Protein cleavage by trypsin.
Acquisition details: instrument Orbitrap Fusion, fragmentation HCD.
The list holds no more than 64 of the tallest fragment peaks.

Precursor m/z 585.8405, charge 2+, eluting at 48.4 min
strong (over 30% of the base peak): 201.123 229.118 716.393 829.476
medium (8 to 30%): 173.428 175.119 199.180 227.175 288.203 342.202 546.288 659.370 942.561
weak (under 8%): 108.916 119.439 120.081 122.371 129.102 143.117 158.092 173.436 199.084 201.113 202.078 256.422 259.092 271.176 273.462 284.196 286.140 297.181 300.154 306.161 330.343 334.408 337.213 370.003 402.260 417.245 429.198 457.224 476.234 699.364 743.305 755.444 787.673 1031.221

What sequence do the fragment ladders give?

Charge 2+ and m/z 585.8405 put the neutral mass of the precursor at 1169.666 Da.

Start at 19.018 (water plus a proton) and follow the y series from the C-terminus:
y1 175.119: +156.101 = R
y2 288.203: +113.084 = L/I
y3 417.245: +129.042 = E
y4 546.288: +129.043 = maybe E
y5 659.370: +113.082 = L/I
y6 716.393: +57.023 = G
y7 829.476: +113.083 = L/I
y8 942.561: +113.085 = L/I
Going from the last y ion to the whole peptide (MH+): 228.11 = a gap that could be D + L/I, or E + V, or M + P

b-ion series, N-terminus onward, starting at 1.007 (a proton):
b2 229.118: +228.111 = a gap that could be D + L/I, or E + V, or M + P
b3 342.202: +113.084 = L/I

That gives <228.111>LLGL<129.043>ELR; these steps do not settle the rest. Read L as L or I.

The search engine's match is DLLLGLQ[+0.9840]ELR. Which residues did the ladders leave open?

The gap of 228.111 is DL, calculated 228.111.
The gap of 129.043 is Q[+0.9840], calculated 129.043.
Whole peptide: calculated 1169.666 Da, measured 1169.666.

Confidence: 99%
Marked peaks: y1 at 175.12, y2 at 288.20, y3 at 417.25, y4 at 546.29, y5 at 659.37, y6 at 716.39, y7 at 829.48, y8 at 942.56, b2 at 229.12, b3 at 342.20, y1-NH3 at 158.09, y2-NH3 at 271.18, y6-NH3 at 699.36, a2 at 201.12, LL-CO internal at 199.18, LL internal at 227.18, Q[+0.9840]E internal at 259.09, LLG internal at 284.20, GLQ[+0.9840] internal at 300.15, GLQ[+0.9840]E internal at 429.20